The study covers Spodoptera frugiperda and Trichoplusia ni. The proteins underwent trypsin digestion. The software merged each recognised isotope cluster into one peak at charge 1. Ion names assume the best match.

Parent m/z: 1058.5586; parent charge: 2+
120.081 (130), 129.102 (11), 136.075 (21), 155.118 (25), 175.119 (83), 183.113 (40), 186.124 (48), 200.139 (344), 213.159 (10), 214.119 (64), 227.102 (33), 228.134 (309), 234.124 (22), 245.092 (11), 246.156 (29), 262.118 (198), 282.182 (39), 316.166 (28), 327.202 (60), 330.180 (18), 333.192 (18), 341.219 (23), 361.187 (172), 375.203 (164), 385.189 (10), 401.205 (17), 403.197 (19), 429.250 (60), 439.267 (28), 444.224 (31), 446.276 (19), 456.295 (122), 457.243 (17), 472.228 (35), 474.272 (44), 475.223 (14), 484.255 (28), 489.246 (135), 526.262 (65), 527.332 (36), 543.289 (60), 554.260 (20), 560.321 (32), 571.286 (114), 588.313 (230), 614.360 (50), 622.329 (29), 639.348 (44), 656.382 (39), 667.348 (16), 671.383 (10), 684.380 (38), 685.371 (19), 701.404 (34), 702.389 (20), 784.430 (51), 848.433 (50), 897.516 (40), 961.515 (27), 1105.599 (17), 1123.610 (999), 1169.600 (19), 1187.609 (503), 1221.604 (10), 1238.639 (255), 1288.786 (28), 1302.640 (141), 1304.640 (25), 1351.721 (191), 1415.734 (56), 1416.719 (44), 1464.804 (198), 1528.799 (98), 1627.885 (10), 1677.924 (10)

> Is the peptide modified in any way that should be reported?
Modified: yes (oxidation on M13).

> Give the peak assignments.
175.12 [y1] | 246.16 [y2] | 456.30 [y4] | 527.33 [y5] | 614.36 [y6] | 848.43 [y8] | 961.52 [y9] | 1187.61 [y11] | 1302.64 [y12] | 1415.73 [y13] | 1528.80 [y14] | 1627.89 [y15] | 228.13 [b2] | 375.20 [b3] | 489.25 [b4] | 588.31 [b5] | 701.40 [b6] | 439.27 [y4-NH3] | 784.43 [y8-CH4SO] | 897.52 [y9-CH4SO] | 1123.61 [y11-CH4SO] | 1169.60 [y11-H2O] | 1238.64 [y12-CH4SO] | 1351.72 [y13-CH4SO] | 1464.80 [y14-CH4SO] | 1677.92 [y16-CH4SO] | 571.29 [b5-NH3] | 684.38 [b6-NH3] | 200.14 [a2] | 560.32 [a5] | 186.12 [int. NV-CO] | 213.16 [int. VL] | 214.12 [int. NV] | 227.10 [int. PE] | 234.12 [int. FN-CO] | 262.12 [int. FN] | 282.18 [int. API] | 327.20 [int. NVL] | 361.19 [int. FNV] | 474.27 [int. IFNV] | 120.08 [immonium F] | 1416.72 [y13 13C]

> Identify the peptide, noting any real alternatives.
NIFNVLLDPEISM[Oxidation]SAPIAR (0.99)

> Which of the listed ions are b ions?
b2, b3, b4, b5 and b6.

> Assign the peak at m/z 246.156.
m/z 246.156 is due to y2, that is, the last 2 residues (AR), charge 1+.

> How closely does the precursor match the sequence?
m/z calculated: 1058.5590. Resulting error: -0.4 ppm.